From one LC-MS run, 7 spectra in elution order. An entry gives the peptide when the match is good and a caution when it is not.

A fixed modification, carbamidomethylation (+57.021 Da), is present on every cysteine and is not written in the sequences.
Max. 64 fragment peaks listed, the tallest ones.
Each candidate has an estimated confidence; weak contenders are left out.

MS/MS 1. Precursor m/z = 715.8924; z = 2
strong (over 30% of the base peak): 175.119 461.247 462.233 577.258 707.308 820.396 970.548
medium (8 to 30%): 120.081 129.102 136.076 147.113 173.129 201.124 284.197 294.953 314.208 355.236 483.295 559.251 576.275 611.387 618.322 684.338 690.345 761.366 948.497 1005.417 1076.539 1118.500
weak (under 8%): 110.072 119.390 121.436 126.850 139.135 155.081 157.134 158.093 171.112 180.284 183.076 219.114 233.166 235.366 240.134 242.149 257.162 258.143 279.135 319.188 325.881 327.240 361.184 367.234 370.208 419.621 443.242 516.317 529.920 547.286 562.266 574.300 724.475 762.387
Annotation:
  175.119 y1
  461.247 y4
  576.275 y5
  707.308 y6
  820.396 y7
  948.497 y8
  1076.539 y9
  574.300 y10^2+
  171.112 b2
  284.197 b3
  355.236 b4
  483.295 b5
  611.387 b6
  724.475 b7
  970.548 b9
  158.093 y1-17
  443.242 y4-18
  559.251 y5-17
  327.240 a4
  242.149 GLA internal
  257.162 QK internal
  370.208 GLAQ internal
Ranking:
  LGLAQKLMDQASR - 99%
Modifications: none
Calculated monoisotopic mass: 1429.7711 Da
Bond coverage: 9 of 12

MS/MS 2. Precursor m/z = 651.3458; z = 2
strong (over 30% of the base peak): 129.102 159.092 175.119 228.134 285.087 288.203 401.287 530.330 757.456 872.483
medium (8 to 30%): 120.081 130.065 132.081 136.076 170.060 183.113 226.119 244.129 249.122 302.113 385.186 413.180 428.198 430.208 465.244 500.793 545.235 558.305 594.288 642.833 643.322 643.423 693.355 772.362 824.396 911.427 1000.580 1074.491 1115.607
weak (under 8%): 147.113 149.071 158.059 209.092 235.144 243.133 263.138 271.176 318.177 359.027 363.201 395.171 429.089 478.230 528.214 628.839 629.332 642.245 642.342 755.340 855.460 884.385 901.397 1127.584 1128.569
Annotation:
  175.119 y1
  288.203 y2
  401.287 y3
  530.330 y4
  757.456 y6
  872.483 y7
  1000.580 y8
  500.793 y8^2+
  1115.607 y9
  558.305 y9^2+
  302.113 b2
  430.208 b3
  545.235 b4
  772.362 b6
  901.397 b7
  271.176 y2-17
  855.460 y7-17
  413.180 b3-17
  528.214 b4-17
  642.245 b5-17
  755.340 b6-17
  884.385 b7-17
  642.342 p-18^2+
  642.833 p-17^2+
  228.134 NL internal
  243.133 LQ[+0.9840] internal
  244.129 DK internal
  159.092 immonium W
Ranking:
  WDKDNLQ[+0.9840]ILR - 99%
Modifications: deamidation on Q7
Calculated monoisotopic mass: 1300.6776 Da
Bond coverage: 8 of 9
Source protein: N-alpha-acetyltransferase 15, NatA auxiliary subunit (NAA15, Q9BXJ9)
Protein positions: 109-118

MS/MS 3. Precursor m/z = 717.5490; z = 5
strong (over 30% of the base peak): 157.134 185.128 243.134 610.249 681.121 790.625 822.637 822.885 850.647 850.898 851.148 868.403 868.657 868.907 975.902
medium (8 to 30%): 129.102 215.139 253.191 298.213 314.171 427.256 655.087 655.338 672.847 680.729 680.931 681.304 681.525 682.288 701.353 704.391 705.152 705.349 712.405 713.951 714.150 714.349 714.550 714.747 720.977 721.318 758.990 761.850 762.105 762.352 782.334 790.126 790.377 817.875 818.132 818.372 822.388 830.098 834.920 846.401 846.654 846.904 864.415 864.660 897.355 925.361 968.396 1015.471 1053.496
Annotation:
  610.249 y5
  782.334 y7
  897.355 y8
  968.396 y9
  682.288 y12^2+
  925.361 y16^2+
  975.902 y17^2+
  720.977 y19^3+
  758.990 y20^3+
  1015.471 y26^3+
  680.729 y29^5+
  185.128 b2
  298.213 b3
  427.256 b4
  712.405 b12^2+
  129.102 y1-18
  157.134 a2
  713.951 p-18^5+
  714.150 p-17^5+
  314.171 AIE internal
  680.931 y29^5+ isotope
  714.349 p-17^5+ isotope
  714.550 p-17^5+ 2nd isotope
  714.747 p-17^5+ 3rd isotope
  721.318 y19^3+ isotope
Ranking:
  IAIEIYLKLHDNPLTDENKEHEADTANM[+15.9949]SDK - 90%
Modifications: oxidation on M28
Calculated monoisotopic mass: 3582.7148 Da
Bond coverage: 13 of 30
Source protein: N-alpha-acetyltransferase 15, NatA auxiliary subunit (NAA15, Q9BXJ9)
Protein positions: 560-590

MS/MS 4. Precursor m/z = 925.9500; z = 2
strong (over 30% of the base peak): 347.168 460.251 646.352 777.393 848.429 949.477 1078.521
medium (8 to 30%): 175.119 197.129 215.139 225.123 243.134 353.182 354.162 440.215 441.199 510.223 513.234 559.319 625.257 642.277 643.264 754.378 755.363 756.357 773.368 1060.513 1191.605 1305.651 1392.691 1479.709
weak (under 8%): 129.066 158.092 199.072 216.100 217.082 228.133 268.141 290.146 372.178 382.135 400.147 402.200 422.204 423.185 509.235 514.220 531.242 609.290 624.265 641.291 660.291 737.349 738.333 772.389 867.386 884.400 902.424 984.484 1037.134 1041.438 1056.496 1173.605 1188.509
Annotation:
  175.119 y1
  290.146 y2
  347.168 y3
  460.251 y4
  559.319 y5
  646.352 y6
  777.393 y7
  848.429 y8
  949.477 y9
  1078.521 y10
  1191.605 y11
  1305.651 y12
  1392.691 y13
  1479.709 y14
  243.134 b2
  772.389 b7
  158.092 y1-17
  1060.513 y10-18
  225.123 b2-18
  353.182 b3-18
  354.162 b3-17
  440.215 b4-18
  441.199 b4-17
  641.291 b6-18
  642.277 b6-17
  754.378 b7-18
  755.363 b7-17
  884.400 b8-17
  215.139 a2
  216.100 QS internal
  228.133 NL internal
  402.200 SSNL internal
Ranking:
  EIQSSNLETAMSVIGDR via the M+1 peak - 60%
  EIQ[+0.9840]SSNLETAMSVIGDR - 30%
Source protein: Huntingtin-interacting protein K (HYPK, Q9NX55)
Protein positions: 46-62

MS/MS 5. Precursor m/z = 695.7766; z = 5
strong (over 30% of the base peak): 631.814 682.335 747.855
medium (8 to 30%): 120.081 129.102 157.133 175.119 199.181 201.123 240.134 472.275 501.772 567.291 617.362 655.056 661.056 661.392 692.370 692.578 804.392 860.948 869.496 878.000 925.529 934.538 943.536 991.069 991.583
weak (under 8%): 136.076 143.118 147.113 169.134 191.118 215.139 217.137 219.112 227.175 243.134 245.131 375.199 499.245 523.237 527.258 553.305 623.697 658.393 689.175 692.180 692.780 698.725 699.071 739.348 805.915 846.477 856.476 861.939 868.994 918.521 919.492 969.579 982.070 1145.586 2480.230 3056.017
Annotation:
  175.119 y1
  375.199 y3
  501.772 y9^2+
  567.291 y10^2+
  631.814 y11^2+
  682.335 y12^2+
  747.855 y13^2+
  804.392 y14^2+
  860.948 y15^2+
  878.000 b15^2+
  934.538 b16^2+
  991.069 b17^2+
  661.056 b17^3+
  856.476 y8-17
  739.348 y13-17^2+
  240.134 b2-18
  553.305 b5-18
  868.994 b15-18^2+
  869.496 b15-17^2+
  925.529 b16-18^2+
  982.070 b17-18^2+
  692.180 p-18^5+
  692.370 p-17^5+
  199.181 LI-28 internal
  201.123 VT internal
  215.139 TI internal
  217.137 IM-28 internal
  227.175 LI internal
  243.134 EL internal
  245.131 IM internal
  661.392 b17^3+ isotope
Ranking:
  EKELAKVTIKKEDLELIMTEMEISRAAAER - 90%
Modifications: none
Calculated monoisotopic mass: 3473.8473 Da
Bond coverage: 9 of 29
Source protein: Huntingtin-interacting protein K (HYPK, Q9NX55)
Protein positions: 74-103

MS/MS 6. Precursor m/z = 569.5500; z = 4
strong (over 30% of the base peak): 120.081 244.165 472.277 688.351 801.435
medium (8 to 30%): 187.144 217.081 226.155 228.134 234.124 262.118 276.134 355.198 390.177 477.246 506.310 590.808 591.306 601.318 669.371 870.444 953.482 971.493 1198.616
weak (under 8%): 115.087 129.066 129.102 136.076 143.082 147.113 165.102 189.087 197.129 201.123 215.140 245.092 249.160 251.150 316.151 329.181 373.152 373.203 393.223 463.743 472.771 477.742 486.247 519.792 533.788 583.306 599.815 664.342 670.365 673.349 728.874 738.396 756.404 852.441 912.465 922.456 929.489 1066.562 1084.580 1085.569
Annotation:
  147.113 y1
  244.165 y2
  472.277 y4
  601.318 y5
  688.351 y6
  801.435 y7
  929.489 y8
  1066.562 y18^2+
  143.082 b2
  393.223 b4
  506.310 b5
  669.371 b6
  756.404 b7
  870.444 b8
  971.493 b9
  486.247 b9^2+
  1084.580 b10
  1198.616 b11
  599.815 b11^2+
  673.349 b12^2+
  129.102 y1-18
  226.155 y2-18
  355.198 y3-18
  583.306 y5-18
  912.465 y8-17
  738.396 b7-18
  852.441 b8-18
  953.482 b9-18
  477.246 b9-18^2+
  477.742 b9-17^2+
  533.788 b10-18^2+
  590.808 b11-18^2+
  591.306 b11-17^2+
  664.342 b12-18^2+
  115.087 a2
  187.144 TL-28 internal
  189.087 SE-28 internal
  197.129 TL-18 internal
  201.123 IS internal
  215.140 TL internal
  217.081 SE internal
  228.134 LN internal
  234.124 NF-28 internal
  251.150 LH internal
  262.118 NF internal
  276.134 FQ internal
  316.151 SEV internal
  329.181 NTL internal
  390.177 NFQ internal
  120.081 immonium F
  136.076 immonium Y
Ranking:
  AALHLYSNTLNFQISEVEPK via the M+1 peak - 90%
Modifications: none
Calculated monoisotopic mass: 2273.1692 Da
Bond coverage: 16 of 19
Source protein: N-alpha-acetyltransferase 10 (NAA10, P41227)
Protein positions: 117-136

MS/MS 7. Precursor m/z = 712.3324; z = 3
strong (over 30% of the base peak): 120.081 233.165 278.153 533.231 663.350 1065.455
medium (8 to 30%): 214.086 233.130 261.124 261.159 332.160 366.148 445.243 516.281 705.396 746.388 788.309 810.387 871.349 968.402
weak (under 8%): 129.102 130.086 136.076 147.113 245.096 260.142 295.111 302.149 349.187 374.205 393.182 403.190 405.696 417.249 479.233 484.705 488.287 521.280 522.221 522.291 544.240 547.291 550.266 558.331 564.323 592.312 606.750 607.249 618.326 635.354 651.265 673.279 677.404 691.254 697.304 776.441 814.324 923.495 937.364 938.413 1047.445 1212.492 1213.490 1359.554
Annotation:
  147.113 y1
  278.153 y2
  393.182 y3
  522.221 y4
  651.265 y5
  814.324 y6
  871.349 y7
  968.402 y8
  484.705 y8^2+
  1065.455 y9
  533.231 y9^2+
  1212.492 y10
  606.750 y10^2+
  1359.554 y11
  261.159 b2
  521.280 b4
  592.312 b5
  705.396 b6
  776.441 b7
  923.495 b8
  129.102 y1-18
  130.086 y1-17
  260.142 y2-18
  261.124 y2-17
  1047.445 y9-18
  233.165 a2
  677.404 a6
  245.096 M[+15.9949]P internal
  295.111 FM[+15.9949] internal
  332.160 PYA internal
  366.148 AFM[+15.9949] internal
  445.243 PYAL internal
  479.233 LAFM[+15.9949] internal
  516.281 PYALA internal
  544.240 PPGYE internal
  663.350 PYALAF internal
  673.279 PPGYEE internal
  691.254 PGYEED internal
  120.081 immonium F
  136.076 immonium Y
  607.249 y10^2+ isotope
  1213.490 y10 isotope
Ranking:
  LFPYALAFM[+15.9949]PPGYEEDMK - 99%
Modifications: oxidation on M9
Calculated monoisotopic mass: 2133.9791 Da
Bond coverage: 15 of 17
Source protein: N-alpha-acetyltransferase 15, NatA auxiliary subunit (NAA15, Q9BXJ9)
Protein positions: 831-848

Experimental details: Biological source: Homo sapiens. The sample was digested using trypsin. Note that fragmentation was by HCD.